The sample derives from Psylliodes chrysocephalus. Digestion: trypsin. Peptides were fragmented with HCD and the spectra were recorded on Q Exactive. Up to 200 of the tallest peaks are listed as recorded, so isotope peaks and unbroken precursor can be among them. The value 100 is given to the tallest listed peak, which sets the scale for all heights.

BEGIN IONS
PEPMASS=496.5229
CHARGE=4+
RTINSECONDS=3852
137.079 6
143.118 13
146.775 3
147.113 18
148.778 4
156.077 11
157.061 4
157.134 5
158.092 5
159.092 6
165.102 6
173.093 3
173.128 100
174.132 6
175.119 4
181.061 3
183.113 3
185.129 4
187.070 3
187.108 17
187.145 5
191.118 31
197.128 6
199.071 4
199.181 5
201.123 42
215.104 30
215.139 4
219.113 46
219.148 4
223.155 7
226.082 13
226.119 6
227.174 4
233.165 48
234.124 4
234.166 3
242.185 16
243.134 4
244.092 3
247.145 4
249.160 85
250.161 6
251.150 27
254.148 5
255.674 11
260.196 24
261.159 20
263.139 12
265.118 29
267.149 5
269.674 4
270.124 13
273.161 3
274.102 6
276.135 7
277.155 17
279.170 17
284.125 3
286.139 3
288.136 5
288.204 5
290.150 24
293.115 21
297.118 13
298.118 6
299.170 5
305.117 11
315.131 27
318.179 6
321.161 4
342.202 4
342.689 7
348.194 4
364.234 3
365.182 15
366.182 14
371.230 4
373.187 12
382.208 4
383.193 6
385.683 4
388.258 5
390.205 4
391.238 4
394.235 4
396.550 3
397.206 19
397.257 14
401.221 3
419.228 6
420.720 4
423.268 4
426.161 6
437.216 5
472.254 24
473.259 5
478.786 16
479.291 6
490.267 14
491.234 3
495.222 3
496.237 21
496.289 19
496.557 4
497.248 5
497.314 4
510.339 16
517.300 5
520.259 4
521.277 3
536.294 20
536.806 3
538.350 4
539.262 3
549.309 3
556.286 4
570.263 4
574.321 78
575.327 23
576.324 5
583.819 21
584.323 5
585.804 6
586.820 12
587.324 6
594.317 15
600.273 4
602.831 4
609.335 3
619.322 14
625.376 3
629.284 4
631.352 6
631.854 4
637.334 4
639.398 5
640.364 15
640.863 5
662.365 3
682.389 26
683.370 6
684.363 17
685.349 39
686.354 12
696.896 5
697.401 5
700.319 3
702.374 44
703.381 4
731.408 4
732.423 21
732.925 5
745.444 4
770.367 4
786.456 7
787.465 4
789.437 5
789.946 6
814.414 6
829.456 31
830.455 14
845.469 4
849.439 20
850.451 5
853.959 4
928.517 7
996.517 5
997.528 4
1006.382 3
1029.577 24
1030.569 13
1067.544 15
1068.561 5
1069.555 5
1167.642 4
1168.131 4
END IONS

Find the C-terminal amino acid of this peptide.
K, that is, lysine.

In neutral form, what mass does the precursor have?
Result 1982.062 Da; calc: (m/z − 1.00728) × 4.

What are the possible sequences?
LYENAILHTVFGDIHIK
P(correct): 99%

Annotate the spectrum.
a2 249.160
y7 829.456
int. ENA 315.131
y6 682.389
y9 1029.577
y2 260.196
y13++ 732.423
y10++ 583.819
y1 147.113
b2 277.155
y2-H2O 242.185
y4 510.339
y11++ 640.364
y3 397.257
y7 iso1 830.455
int. ENA-H2O 297.118
y4++ 255.674
y8 928.517
y14++ iso1 789.946
a2 iso1 250.161
y11-H2O++ 631.352
y14++ 789.437
int. NAI 299.170
y10++ iso1 584.323
y12++ 696.896
y12++ iso1 697.401
y11++ iso1 640.863
y13++ iso1 732.925
int. TVF 348.194
y11-H2O++ iso1 631.854
y15++ 853.959
int. GDI 286.139
int. ILH 364.234

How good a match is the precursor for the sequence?
The calculated value is m/z 496.5229, and the resulting error is 0.0 ppm.

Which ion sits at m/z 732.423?
m/z 732.423 represents y13++, namely the last 13 residues (AILHTVFGDIHIK), charge 2+.

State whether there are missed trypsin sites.
None present.

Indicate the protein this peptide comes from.
peptidylprolyl isomerase (PSYICH_LOCUS9975, A0A9P0CVG8), residues 467 to 483.